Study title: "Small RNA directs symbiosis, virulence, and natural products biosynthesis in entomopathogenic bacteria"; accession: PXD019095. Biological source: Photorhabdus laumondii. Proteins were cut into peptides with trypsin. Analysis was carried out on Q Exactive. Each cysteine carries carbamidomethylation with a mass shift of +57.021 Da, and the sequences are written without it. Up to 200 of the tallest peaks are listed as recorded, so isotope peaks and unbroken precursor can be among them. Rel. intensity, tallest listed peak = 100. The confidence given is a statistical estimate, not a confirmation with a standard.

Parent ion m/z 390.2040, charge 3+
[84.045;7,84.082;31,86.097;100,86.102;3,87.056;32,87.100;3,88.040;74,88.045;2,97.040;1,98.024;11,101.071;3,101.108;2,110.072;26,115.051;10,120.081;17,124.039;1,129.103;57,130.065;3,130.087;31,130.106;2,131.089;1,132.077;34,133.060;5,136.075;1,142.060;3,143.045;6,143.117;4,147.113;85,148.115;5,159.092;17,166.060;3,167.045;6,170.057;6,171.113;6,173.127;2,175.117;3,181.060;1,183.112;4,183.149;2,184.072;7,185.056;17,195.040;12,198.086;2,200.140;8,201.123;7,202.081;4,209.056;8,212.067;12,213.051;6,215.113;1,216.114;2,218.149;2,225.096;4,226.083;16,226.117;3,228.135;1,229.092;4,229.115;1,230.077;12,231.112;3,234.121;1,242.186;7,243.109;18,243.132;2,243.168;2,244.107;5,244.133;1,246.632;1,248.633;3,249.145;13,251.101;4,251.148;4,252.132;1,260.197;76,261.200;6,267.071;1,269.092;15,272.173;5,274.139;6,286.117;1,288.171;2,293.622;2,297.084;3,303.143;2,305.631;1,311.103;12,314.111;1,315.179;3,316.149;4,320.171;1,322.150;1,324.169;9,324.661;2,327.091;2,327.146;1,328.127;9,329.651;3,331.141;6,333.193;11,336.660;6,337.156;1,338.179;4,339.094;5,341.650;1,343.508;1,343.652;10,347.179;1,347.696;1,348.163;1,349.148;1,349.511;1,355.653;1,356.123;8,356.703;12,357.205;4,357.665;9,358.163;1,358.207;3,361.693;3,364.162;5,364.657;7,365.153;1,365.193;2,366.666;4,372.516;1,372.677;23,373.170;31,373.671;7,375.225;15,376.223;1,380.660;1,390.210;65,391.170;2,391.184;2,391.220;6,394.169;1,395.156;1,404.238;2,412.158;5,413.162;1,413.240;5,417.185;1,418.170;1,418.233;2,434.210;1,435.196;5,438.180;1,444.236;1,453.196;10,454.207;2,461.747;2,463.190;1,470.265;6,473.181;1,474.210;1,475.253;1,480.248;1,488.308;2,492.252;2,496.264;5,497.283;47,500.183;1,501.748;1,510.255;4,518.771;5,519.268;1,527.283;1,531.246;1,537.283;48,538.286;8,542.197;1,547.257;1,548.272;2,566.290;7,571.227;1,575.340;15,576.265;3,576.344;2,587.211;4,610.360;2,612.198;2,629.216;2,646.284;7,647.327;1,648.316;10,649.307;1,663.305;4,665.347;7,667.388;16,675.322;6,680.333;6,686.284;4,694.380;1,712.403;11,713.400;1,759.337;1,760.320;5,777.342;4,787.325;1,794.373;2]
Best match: DNNLHSLDLK
Match confidence: 0.99
Bond coverage: 9 of 9 | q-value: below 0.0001 | From protein: Outer membrane protein W (ompW, A0A6L9JUT0) | Protein positions: 142-151 | Organism: Photorhabdus laumondii | Measured neutral mass: 1167.590 Da
What each peak is: {"86.097": "imm L/I", "147.113": "y1+", "260.197": "y2+", "88.040": "a1+", "390.210": "parent+++", "129.103": "y1-H2O+", "87.056": "imm N", "84.082": "imm K-NH3", "130.087": "y1-NH3+", "110.072": "imm H", "575.340": "y5+", "375.225": "y3+", "230.077": "b2+", "356.703": "y6++", "212.067": "b2-H2O+", "712.403": "y6+", "242.186": "y2-H2O+", "261.200": "y2+ isotope", "470.265": "y8++", "213.051": "b2-NH3+", "148.115": "y1+ isotope", "413.240": "y7++", "518.771": "y9-NH3++", "357.205": "y6++ isotope", "202.081": "a2+", "316.149": "internal SLD", "338.179": "internal LHS", "87.100": "imm L/I isotope", "488.308": "y4+", "576.344": "y5+ isotope", "101.108": "imm K", "243.168": "y2-NH3+", "327.091": "b3-NH3+", "130.106": "y1-H2O+ isotope", "288.171": "y5++", "365.193": "internal NLH", "404.238": "y7-H2O++", "794.373": "b7+", "519.268": "y9-NH3++ isotope", "347.696": "y6-H2O++", "713.400": "y6+ isotope", "320.171": "internal LHS-H2O", "376.223": "y3+ isotope", "131.089": "y1-NH3+ isotope", "527.283": "y9++"}